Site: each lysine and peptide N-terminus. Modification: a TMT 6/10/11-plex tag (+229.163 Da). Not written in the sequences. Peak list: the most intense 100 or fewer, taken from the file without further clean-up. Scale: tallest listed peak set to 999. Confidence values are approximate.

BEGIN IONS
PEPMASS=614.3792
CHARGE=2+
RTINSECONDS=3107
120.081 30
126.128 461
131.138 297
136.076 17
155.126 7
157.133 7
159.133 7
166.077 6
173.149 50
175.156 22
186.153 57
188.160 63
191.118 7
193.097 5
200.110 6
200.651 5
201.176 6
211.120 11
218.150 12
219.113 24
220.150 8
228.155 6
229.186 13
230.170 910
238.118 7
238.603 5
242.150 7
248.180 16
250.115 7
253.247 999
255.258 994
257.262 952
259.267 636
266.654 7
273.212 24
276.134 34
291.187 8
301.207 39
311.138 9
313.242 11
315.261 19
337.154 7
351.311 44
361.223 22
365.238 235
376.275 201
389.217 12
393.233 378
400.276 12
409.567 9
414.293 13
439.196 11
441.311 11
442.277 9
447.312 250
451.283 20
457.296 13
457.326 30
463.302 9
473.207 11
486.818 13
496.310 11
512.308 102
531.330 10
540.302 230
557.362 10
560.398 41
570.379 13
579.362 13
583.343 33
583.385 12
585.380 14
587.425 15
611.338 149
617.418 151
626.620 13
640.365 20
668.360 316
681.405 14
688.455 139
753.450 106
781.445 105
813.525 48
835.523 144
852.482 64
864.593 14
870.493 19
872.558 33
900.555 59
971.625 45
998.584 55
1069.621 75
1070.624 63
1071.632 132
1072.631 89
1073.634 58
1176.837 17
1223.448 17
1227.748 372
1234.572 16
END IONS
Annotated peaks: 376.275 y1 +K | 447.312 y2 +A | 560.398 y3 +I | 617.418 y4 +G | 688.455 y5 +A | 835.523 y6 +F | 393.233 b1 +Y | 540.302 b2 +F | 611.338 b3 +A | 668.360 b4 +G | 781.445 b5 +I | 852.482 b6 +A | 365.238 a1 | 512.308 a2 | 583.343 a3 | 640.365 a4 | 753.450 a5 | 1227.748 parent | 242.150 AGI internal | 276.134 FAG internal | 389.217 FAGI internal | 120.081 F immonium | 136.076 Y immonium | 230.170 cleaved tag | 126.128 reporter ion | 131.138 reporter ion
Hits:
* YFAGIAK - high
Modifications: only the fixed ones; Chemical formula: C54[13C]8H96N10[15N]2O13; Monoisotopic mass: 1226.7429 Da; Share of listed intensity explained: 48%; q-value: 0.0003; Species: Pisum sativum; Observed mass: 1226.744 Da; Order not shown by the fragments: none

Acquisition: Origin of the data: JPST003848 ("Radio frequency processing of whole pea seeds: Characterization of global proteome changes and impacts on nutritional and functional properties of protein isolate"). The sample analysed here came from Lathyrus oleraceus subsp. oleraceus. Recorded for this sample: material: seed protein isolate. Protease for the digest: trypsin. Which instrument? Q Exactive.